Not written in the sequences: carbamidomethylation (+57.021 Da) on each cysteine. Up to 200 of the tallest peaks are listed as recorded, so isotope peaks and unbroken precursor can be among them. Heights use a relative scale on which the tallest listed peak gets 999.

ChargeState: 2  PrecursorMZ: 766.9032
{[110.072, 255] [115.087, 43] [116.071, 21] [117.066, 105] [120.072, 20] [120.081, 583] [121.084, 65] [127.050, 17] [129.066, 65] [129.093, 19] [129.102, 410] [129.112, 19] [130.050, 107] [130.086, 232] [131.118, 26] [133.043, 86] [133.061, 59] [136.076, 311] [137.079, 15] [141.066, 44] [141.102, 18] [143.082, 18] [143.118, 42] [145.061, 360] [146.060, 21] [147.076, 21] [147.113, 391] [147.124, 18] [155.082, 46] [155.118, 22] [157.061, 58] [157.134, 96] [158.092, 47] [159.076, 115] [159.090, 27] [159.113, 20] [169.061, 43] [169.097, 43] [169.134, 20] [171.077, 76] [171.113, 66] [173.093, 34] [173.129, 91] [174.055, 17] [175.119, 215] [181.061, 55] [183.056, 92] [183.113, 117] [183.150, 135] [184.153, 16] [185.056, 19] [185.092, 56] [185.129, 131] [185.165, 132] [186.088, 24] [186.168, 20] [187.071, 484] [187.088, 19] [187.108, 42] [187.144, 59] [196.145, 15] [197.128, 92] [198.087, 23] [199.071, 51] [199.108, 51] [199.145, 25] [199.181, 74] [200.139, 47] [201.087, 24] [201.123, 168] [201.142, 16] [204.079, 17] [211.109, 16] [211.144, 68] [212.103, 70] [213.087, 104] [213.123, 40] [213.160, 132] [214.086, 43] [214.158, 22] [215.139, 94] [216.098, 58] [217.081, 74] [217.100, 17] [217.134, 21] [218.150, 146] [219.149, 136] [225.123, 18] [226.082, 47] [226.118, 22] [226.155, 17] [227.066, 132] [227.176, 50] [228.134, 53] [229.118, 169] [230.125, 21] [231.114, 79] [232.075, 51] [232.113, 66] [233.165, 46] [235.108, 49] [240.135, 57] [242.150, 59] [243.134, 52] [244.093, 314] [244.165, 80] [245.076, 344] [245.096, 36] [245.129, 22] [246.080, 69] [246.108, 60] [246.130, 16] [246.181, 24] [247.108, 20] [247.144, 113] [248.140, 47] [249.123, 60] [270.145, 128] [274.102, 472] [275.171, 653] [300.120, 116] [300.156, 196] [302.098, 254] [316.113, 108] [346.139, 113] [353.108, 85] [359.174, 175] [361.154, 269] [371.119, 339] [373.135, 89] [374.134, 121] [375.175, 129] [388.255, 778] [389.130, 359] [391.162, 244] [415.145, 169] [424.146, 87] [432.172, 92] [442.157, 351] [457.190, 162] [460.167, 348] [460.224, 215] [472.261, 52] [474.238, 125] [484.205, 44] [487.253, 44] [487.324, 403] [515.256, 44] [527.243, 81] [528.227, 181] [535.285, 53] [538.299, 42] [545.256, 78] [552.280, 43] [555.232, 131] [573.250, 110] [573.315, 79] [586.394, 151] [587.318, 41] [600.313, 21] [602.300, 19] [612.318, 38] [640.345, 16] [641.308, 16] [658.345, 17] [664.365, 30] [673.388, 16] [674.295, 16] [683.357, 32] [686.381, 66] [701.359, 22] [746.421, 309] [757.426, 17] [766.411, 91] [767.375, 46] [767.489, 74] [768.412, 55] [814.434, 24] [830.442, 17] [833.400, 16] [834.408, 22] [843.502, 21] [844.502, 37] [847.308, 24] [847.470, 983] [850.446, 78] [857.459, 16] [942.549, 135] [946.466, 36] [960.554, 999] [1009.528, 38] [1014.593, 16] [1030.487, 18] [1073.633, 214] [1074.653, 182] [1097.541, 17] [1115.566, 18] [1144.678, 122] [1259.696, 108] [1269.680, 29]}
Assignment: SGEDALLTCVVLGAK (99%)
Modifications: only the fixed ones
Elemental formula: C65H113N17O23S
Theoretical neutral mass: 1531.7916 Da
Precursor error: +0.2 ppm
Explained intensity: 60%
Precursor neutral mass: 1531.792 Da
Peaks accounted for:
a2: 117.066
b2-H2O: 127.050
int. GA: 129.066
y1-H2O: 129.102
y1-NH3: 130.086
C(cam) immonium: 133.043
int. LG-CO: 143.118
b2: 145.061
y1: 147.113
int. AL-CO: 157.134
int. GE-CO: 159.076
int. GE-H2O: 169.061
int. LG: 171.113
int. AL: 185.129
int. VL-CO: 185.165
int. VL-CO 13C: 186.168
int. GE: 187.071
int. LT-CO: 187.144
int. LT-H2O: 197.128
int. VV: 199.145
int. LL-CO: 199.181
y2-H2O: 200.139
y2-NH3: 201.123
y2-H2O 13C: 201.142
int. VL: 213.160
int. LT: 215.139
int. ED-CO: 217.081
y2: 218.150
int. ED-H2O: 227.066
int. LL: 227.176
int. LGA: 242.150
int. ED: 245.076
int. ED 13C: 246.080
a3: 246.108
b3: 274.102
y3: 275.171
int. DAL: 300.156
int. GED: 302.098
int. EDA: 316.113
int. CVV: 359.174
int. TCV: 361.154
b4-H2O: 371.119
int. GEDA: 373.135
y4: 388.255
b4: 389.130
a5: 432.172
b5-H2O: 442.157
b5: 460.167
int. TCVV: 460.224
int. CVVL: 472.261
int. LTCV: 474.238
y5: 487.324
a6: 545.256
b6: 573.250
y6: 586.394
y7: 746.421
y8-NH3: 830.442
y8: 847.470
y9-H2O: 942.549
y9: 960.554
y10: 1073.633
y11: 1144.678
y12: 1259.696

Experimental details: Species in the dataset: Spodoptera frugiperda and Trichoplusia ni. The sample: strain: Sf21; material: cells; extract: tryptic peptides, high pH reversed-phase prefractionated; method: MaxQuant Andromeda peak list, HCD FTMS. Proteins were proteolysed with trypsin. Processing: isotope clusters collapsed and converted to charge 1; other peaks left as measured.